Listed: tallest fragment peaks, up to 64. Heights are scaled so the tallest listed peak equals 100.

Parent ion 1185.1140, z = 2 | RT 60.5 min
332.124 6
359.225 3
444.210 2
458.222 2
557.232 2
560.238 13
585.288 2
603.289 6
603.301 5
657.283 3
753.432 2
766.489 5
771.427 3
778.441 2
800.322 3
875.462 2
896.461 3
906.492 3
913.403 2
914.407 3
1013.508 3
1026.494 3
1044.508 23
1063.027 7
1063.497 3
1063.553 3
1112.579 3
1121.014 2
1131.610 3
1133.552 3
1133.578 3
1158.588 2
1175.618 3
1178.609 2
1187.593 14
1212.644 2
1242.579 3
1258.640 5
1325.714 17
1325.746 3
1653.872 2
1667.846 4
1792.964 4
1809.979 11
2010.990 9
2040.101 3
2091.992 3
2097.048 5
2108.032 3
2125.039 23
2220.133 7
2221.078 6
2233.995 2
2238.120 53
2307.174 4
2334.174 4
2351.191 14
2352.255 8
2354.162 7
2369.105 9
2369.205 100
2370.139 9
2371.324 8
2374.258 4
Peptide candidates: {"AMEVEPNLKVTLPNMVDENLL": 0.99}
Modifications: none
Explained intensity: 66%
Cleavages seen: 11 of 20
Organism: Chryseobacterium nematophagum
Measured neutral mass: 2368.213 Da
Residues whose order the peaks leave open: A1-E3, V4-E5, N7-V10, P13-M15, D17-E18
Labelled peaks: 359.225 = y3, 603.301 = y5, 1044.508 = y9, 1258.640 = y11, 1809.979 = y16, 332.124 = b3, 560.238 = b5, 657.283 = b6, 1212.644 = b11, 1325.714 = b12, 1667.846 = b15, 2010.990 = b18, 2125.039 = b19, 1063.027 = b19^2+, 2238.120 = b20, 585.288 = y5-H2O, 1026.494 = y9-H2O, 1792.964 = y16-NH3, 875.462 = b16-NH3^2+, 2108.032 = b19-NH3, 2220.133 = b20-H2O, 2221.078 = b20-NH3, 2097.048 = a19, 2369.205 = prec

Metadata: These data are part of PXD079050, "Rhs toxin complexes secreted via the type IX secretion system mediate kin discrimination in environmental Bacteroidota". The sample is from Chryseobacterium nematophagum. Sample conditions: material: culture supernatant (secreted proteins); time: overnight culture; extract: TCA precipitation. Protease: trypsin. These spectra were measured on timsTOF HT.